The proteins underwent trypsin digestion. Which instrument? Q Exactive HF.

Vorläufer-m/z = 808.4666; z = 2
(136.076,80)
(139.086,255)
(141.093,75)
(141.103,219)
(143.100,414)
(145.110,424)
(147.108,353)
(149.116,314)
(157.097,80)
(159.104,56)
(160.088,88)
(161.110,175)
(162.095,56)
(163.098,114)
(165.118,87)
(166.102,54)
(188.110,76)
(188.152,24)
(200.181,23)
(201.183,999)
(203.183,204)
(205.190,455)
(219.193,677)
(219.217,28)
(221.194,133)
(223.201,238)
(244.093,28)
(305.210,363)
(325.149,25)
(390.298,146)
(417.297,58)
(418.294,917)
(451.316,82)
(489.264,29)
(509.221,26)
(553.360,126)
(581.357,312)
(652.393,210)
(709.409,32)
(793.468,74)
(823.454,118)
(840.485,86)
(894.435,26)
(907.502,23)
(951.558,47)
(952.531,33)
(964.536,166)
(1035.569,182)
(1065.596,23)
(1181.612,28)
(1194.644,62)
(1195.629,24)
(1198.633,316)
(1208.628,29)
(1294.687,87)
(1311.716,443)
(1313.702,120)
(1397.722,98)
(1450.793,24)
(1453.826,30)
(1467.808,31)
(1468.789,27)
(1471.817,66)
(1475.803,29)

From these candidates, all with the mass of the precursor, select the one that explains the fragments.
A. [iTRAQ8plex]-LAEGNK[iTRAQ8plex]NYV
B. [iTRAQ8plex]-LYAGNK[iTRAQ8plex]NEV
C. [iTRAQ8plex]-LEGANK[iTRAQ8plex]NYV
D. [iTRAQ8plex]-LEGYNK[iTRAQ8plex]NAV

B, [iTRAQ8plex]-LYAGNK[iTRAQ8plex]NEV. Compare the matched b and y ions: 2 for A, 10 for B, 2 for C and 2 for D.

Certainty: firm
Peaks accounted for:
793.47 y4
907.50 y5
964.54 y6
1035.57 y7
1198.63 y8
418.29 b1
581.36 b2
652.39 b3
709.41 b4
823.45 b5
1181.61 y8-NH3
390.30 a1
553.36 a2
136.08 immonium Y
305.21 cleaved tag